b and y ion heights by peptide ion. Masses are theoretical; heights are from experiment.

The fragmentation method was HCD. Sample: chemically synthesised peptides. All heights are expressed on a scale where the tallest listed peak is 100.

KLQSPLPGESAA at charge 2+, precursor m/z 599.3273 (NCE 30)
1) 161.092 [17.0] "y2"
2) 242.186 [2.1] "b2"
3) 248.124 [8.4] "y3"
4) 334.211 [0.6] "b6^2"
5) 370.245 [13.8] "b3"
6) 377.167 [1.0] "y4"
7) 382.737 [1.8] "b7^2"
8) 411.248 [2.0] "b8^2"
9) 434.188 [1.0] "y5"
10) 457.277 [10.0] "b4"
11) 475.769 [6.1] "b9^2"
12) 519.285 [7.6] "b10^2"
13) 531.241 [62.0] "y6"
14) 554.330 [2.6] "b5"
15) 554.803 [2.0] "b11^2"
16) 644.325 [1.4] "y7"
17) 667.414 [100.0] "b6"
18) 741.378 [3.3] "y8"
19) 764.466 [1.5] "b7"
20) 821.488 [7.5] "b8"
21) 828.410 [3.1] "y9"
22) 950.531 [18.5] "b9"
23) 1037.563 [13.5] "b10"
24) 1108.600 [1.1] "b11"

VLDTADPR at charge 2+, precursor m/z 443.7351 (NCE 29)
1) 175.119 [3.0] "y1"
2) 213.160 [13.8] "b2"
3) 272.172 [100.0] "y2"
4) 280.145 [0.3] "y5^2"
5) 328.187 [4.4] "b3"
6) 387.199 [1.1] "y3"
7) 394.201 [0.4] "y7^2"
8) 429.234 [1.0] "b4"
9) 458.236 [2.0] "y4"
10) 500.271 [0.4] "b5"
11) 559.283 [8.4] "y5"
12) 615.298 [1.0] "b6"
13) 674.310 [40.7] "y6"
14) 787.394 [8.3] "y7"

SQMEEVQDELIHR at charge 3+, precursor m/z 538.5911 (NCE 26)
1) 175.119 [11.9] "y1"
2) 216.098 [38.7] "b2"
3) 312.178 [6.9] "y2"
4) 347.138 [4.2] "b3"
5) 391.711 [3.8] "y6^2"
6) 425.262 [9.2] "y3"
7) 455.741 [3.5] "y7^2"
8) 505.275 [5.7] "y8^2"
9) 569.796 [9.5] "y9^2"
10) 634.318 [18.8] "y10^2"
11) 667.389 [3.7] "y5"
12) 699.838 [100.0] "y11^2"
13) 720.327 [2.5] "b12^2"
14) 782.416 [8.7] "y6"
15) 910.474 [11.5] "y7"
16) 1009.543 [2.6] "y8"

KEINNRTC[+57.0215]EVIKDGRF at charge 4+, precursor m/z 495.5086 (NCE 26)
1) 166.086 [4.7] "y1"
2) 247.622 [0.9] "y4^2"
3) 258.145 [1.0] "b2"
4) 311.669 [12.4] "y5^2"
5) 368.211 [7.2] "y6^2"
6) 378.212 [1.2] "b6^2"
7) 379.209 [11.2] "y3"
8) 417.745 [12.3] "y7^2"
9) 494.236 [29.7] "y4"
10) 495.933 [39.5] "b12^3"
11) 508.751 [4.0] "b8^2"
12) 534.275 [5.5] "b13^3"
13) 536.935 [4.1] "y13^3"
14) 562.282 [1.2] "y9^2"
15) 573.272 [23.1] "b9^2"
16) 574.630 [40.6] "y14^3"
17) 612.806 [3.1] "y10^2"
18) 617.644 [100.0] "y15^3"
19) 622.331 [18.9] "y5"
20) 622.806 [28.3] "b10^2"
21) 679.348 [12.7] "b11^2"
22) 735.415 [3.8] "y6"
23) 804.899 [1.2] "y13^2"

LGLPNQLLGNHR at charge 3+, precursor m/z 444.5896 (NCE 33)
1) 156.593 [0.9] "y2^2"
2) 171.113 [25.9] "b2"
3) 175.119 [37.2] "y1"
4) 213.614 [0.9] "y3^2"
5) 242.125 [2.9] "y4^2"
6) 284.197 [8.2] "b3"
7) 298.667 [4.6] "y5^2"
8) 312.178 [11.6] "y2"
9) 381.250 [2.5] "b4"
10) 419.238 [2.0] "y7^2"
11) 426.221 [7.6] "y3"
12) 476.260 [10.3] "y8^2"
13) 483.242 [100.0] "y4"
14) 495.293 [2.9] "b5"
15) 524.786 [59.1] "y9^2"
16) 581.328 [2.5] "y10^2"
17) 596.326 [92.7] "y5"
18) 609.839 [1.3] "y11^2"
19) 623.351 [10.9] "b6"
20) 709.410 [42.9] "y6"
21) 736.435 [1.2] "b7"
22) 837.469 [23.1] "y7"
23) 951.512 [17.9] "y8"
24) 1048.565 [7.7] "y9"

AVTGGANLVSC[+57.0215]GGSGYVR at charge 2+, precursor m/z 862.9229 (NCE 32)
1) 171.113 [11.8] "b2"
2) 175.119 [9.8] "y1"
3) 272.160 [4.4] "b3"
4) 274.187 [3.6] "y2"
5) 329.182 [1.1] "b4"
6) 386.203 [4.2] "b5"
7) 437.251 [2.3] "y3"
8) 457.241 [6.3] "b6"
9) 494.272 [5.2] "y4"
10) 521.243 [1.0] "y10^2"
11) 571.283 [5.9] "b7"
12) 581.304 [4.0] "y5"
13) 638.326 [5.6] "y6"
14) 684.367 [14.9] "b8"
15) 695.347 [18.2] "y7"
16) 777.870 [1.2] "y16^2"
17) 783.436 [2.5] "b9"
18) 855.378 [20.2] "y8"
19) 942.410 [100.0] "y9"
20) 1041.478 [58.2] "y10"
21) 1154.562 [16.9] "y11"
22) 1268.605 [21.1] "y12"
23) 1339.642 [6.5] "y13"
24) 1396.664 [4.9] "y14"
25) 1453.685 [8.8] "y15"
26) 1554.733 [6.7] "y16"

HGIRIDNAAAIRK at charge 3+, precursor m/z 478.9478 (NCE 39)
1) 147.113 [91.5] "y1"
2) 195.088 [18.4] "b2"
3) 232.640 [14.2] "b4^2"
4) 244.171 [16.0] "y4^2"
5) 303.214 [7.8] "y2"
6) 346.696 [57.3] "b6^2"
7) 403.717 [27.3] "b7^2"
8) 416.298 [12.1] "y3"
9) 439.236 [25.9] "b8^2"
10) 474.754 [17.9] "b9^2"
11) 487.335 [22.6] "y4"
12) 510.273 [10.1] "b10^2"
13) 558.372 [18.2] "y5"
14) 620.878 [16.8] "y11^2"
15) 629.409 [13.9] "y6"
16) 649.389 [100.0] "y12^2"
17) 743.452 [21.8] "y7"
18) 806.427 [9.2] "b7"
19) 858.479 [10.4] "y8"
20) 877.464 [5.4] "b8"

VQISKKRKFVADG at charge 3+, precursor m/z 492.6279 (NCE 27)
1) 191.066 [8.3] "y2"
2) 228.134 [24.9] "b2"
3) 262.103 [1.6] "y3"
4) 341.218 [0.8] "b3"
5) 460.769 [0.6] "y8^2"
6) 524.817 [1.3] "y9^2"
7) 558.356 [2.0] "b9^2"
8) 568.333 [18.7] "y10^2"
9) 607.890 [5.1] "b10^2"
10) 624.875 [100.0] "y11^2"
11) 643.409 [18.8] "b11^2"
12) 688.904 [39.3] "y12^2"
13) 700.922 [6.0] "b12^2"
14) 920.531 [0.6] "y8"

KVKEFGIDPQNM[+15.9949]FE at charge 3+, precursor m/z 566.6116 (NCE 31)
1) 148.060 [96.4] "y1"
2) 228.171 [10.0] "b2"
3) 295.129 [100.0] "y2"
4) 316.692 [2.0] "b5^2"
5) 345.203 [1.4] "b6^2"
6) 356.266 [5.6] "b3"
7) 401.745 [10.7] "b7^2"
8) 442.164 [9.8] "y3"
9) 459.258 [77.2] "b8^2"
10) 485.308 [4.5] "b4"
11) 507.785 [5.3] "b9^2"
12) 556.207 [5.8] "y4"
13) 571.814 [60.5] "b10^2"
14) 628.835 [90.3] "b11^2"
15) 632.377 [6.6] "b5"
16) 689.398 [9.8] "b6"
17) 702.353 [54.3] "b12^2"
18) 775.887 [8.5] "b13^2"
19) 781.319 [8.9] "y6"
20) 802.482 [15.1] "b7"
21) 896.345 [1.6] "y7"
22) 917.509 [32.1] "b8"
23) 1142.620 [2.8] "b10"
24) 1256.663 [1.1] "b11"

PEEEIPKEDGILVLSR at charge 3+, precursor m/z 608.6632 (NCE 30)
1) 175.119 [6.0] "y1"
2) 227.103 [42.3] "b2"
3) 262.151 [7.2] "y2"
4) 356.145 [17.5] "b3"
5) 375.235 [25.3] "y3"
6) 412.213 [1.4] "b7^2"
7) 474.303 [40.7] "y4"
8) 476.735 [10.3] "b8^2"
9) 485.188 [34.5] "b4"
10) 534.248 [12.9] "b9^2"
11) 562.759 [2.1] "b10^2"
12) 565.332 [8.7] "y10^2"
13) 587.388 [59.9] "y5"
14) 598.272 [33.5] "b5"
15) 613.859 [81.9] "y11^2"
16) 619.301 [3.6] "b11^2"
17) 670.401 [15.3] "y12^2"
18) 675.843 [4.3] "b12^2"
19) 695.325 [6.2] "b6"
20) 700.472 [6.8] "y6"
21) 734.922 [7.6] "y13^2"
22) 757.493 [19.9] "y7"
23) 799.443 [46.7] "y14^2"
24) 823.420 [1.8] "b7"
25) 825.435 [100.0] "b15^2"
26) 863.965 [37.0] "y15^2"
27) 872.520 [22.3] "y8"
28) 952.462 [2.4] "b8"
29) 1001.563 [21.5] "y9"
30) 1124.511 [3.3] "b10"
31) 1129.658 [3.4] "y10"
32) 1226.710 [15.1] "y11"
33) 1237.595 [4.2] "b11"

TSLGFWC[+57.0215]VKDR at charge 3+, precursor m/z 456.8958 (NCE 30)
1) 175.119 [16.1] "y1"
2) 189.087 [26.4] "b2"
3) 259.158 [0.5] "y4^2"
4) 290.146 [8.1] "y2"
5) 302.171 [0.3] "b3"
6) 339.174 [6.6] "y5^2"
7) 418.241 [18.6] "y3"
8) 432.213 [46.5] "y6^2"
9) 505.747 [25.8] "y7^2"
10) 517.309 [22.6] "y4"
11) 534.258 [100.0] "y8^2"
12) 590.800 [38.9] "y9^2"
13) 634.316 [16.3] "y10^2"
14) 677.340 [56.2] "y5"
15) 863.419 [37.5] "y6"
16) 1010.488 [3.9] "y7"
17) 1067.509 [11.7] "y8"

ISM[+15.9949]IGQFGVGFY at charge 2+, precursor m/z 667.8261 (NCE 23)
1) 182.081 [100.0] "y1"
2) 201.123 [7.3] "b2"
3) 329.150 [43.8] "y2"
4) 348.159 [19.2] "b3"
5) 386.171 [16.8] "y3"
6) 461.243 [11.0] "b4"
7) 542.261 [8.1] "y5"
8) 646.323 [19.3] "b6"
9) 689.329 [22.9] "y6"
10) 793.391 [11.5] "b7"
11) 850.413 [6.6] "b8"
12) 874.409 [7.8] "y8"
13) 949.481 [13.8] "b9"
14) 1006.503 [20.9] "b10"

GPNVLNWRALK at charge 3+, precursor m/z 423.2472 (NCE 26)
1) 147.113 [8.5] "y1"
2) 155.081 [17.6] "b2"
3) 260.197 [1.3] "y2"
4) 269.124 [6.6] "b3"
5) 331.234 [1.5] "y3"
6) 337.211 [2.2] "y5^2"
7) 368.193 [4.8] "b4"
8) 394.232 [11.4] "y6^2"
9) 450.774 [56.5] "y7^2"
10) 481.277 [1.0] "b5"
11) 487.335 [2.3] "y4"
12) 500.309 [38.8] "y8^2"
13) 504.772 [1.0] "b9^2"
14) 557.330 [100.0] "y9^2"
15) 561.314 [0.4] "b10^2"
16) 605.856 [3.3] "y10^2"
17) 673.414 [5.9] "y5"
18) 787.457 [14.0] "y6"
19) 900.541 [15.4] "y7"
20) 1008.537 [0.5] "b9"

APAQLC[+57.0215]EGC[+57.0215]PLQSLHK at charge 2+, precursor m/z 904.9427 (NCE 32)
1) 147.113 [30.2] "y1"
2) 169.097 [57.3] "b2"
3) 240.134 [44.3] "b3"
4) 284.172 [56.1] "y2"
5) 368.193 [80.6] "b4"
6) 397.256 [22.3] "y3"
7) 481.277 [30.4] "b5"
8) 484.288 [40.3] "y4"
9) 822.483 [72.2] "y7"
10) 869.424 [43.3] "y15^2"
11) 987.402 [27.5] "b9"
12) 1039.535 [65.4] "y9"
13) 1168.578 [45.5] "y10"
14) 1328.609 [100.0] "y11"
15) 1441.693 [36.3] "y12"